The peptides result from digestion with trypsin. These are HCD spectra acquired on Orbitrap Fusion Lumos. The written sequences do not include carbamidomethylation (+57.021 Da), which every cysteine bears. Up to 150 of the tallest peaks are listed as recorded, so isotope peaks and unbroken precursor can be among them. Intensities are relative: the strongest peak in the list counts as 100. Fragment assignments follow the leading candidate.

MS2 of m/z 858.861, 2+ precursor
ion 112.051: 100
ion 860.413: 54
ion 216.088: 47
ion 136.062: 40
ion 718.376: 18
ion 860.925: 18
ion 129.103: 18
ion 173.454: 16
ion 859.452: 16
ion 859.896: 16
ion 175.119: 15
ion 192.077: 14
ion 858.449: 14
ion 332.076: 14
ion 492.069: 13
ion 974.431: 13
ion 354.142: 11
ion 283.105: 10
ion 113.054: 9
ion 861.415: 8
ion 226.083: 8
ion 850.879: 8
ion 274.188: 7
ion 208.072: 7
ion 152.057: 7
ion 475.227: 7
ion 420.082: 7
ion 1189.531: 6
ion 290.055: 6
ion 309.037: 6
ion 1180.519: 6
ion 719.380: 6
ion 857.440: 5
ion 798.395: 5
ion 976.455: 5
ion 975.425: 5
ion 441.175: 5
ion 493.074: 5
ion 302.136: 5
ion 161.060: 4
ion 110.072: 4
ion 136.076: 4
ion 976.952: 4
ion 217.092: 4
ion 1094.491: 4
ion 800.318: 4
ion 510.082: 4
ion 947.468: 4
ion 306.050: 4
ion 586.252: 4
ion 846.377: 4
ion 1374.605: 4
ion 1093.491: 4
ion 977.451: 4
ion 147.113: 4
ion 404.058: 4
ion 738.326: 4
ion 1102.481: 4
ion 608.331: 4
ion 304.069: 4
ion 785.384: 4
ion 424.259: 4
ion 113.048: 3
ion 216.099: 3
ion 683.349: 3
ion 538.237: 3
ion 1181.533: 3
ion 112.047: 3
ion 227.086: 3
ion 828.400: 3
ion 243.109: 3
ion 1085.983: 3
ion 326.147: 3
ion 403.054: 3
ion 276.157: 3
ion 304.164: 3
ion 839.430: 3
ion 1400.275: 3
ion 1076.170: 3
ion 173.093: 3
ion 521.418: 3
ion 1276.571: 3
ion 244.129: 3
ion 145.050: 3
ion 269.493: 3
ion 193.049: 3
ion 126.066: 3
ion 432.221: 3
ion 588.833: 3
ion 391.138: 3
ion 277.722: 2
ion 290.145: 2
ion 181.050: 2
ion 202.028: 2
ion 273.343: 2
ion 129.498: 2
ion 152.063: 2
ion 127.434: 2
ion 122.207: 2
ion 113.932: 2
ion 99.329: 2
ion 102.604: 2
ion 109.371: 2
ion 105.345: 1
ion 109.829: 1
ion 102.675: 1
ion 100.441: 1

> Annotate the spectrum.
m/z 175.119: y1
m/z 974.431: y9
m/z 354.142: b5
m/z 283.105: b4
m/z 226.083: b3
m/z 208.072: b3-H2O
m/z 475.227: y4
m/z 1189.531: y11
m/z 441.175: b6
m/z 800.318: b10
m/z 586.252: y5-NH3
m/z 846.377: y7
m/z 1102.481: y10
m/z 326.147: a5
m/z 290.145: y2

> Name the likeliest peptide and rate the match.
[-17.0265]-QGGGASSSQGADQQNADR
Est. probability: 99%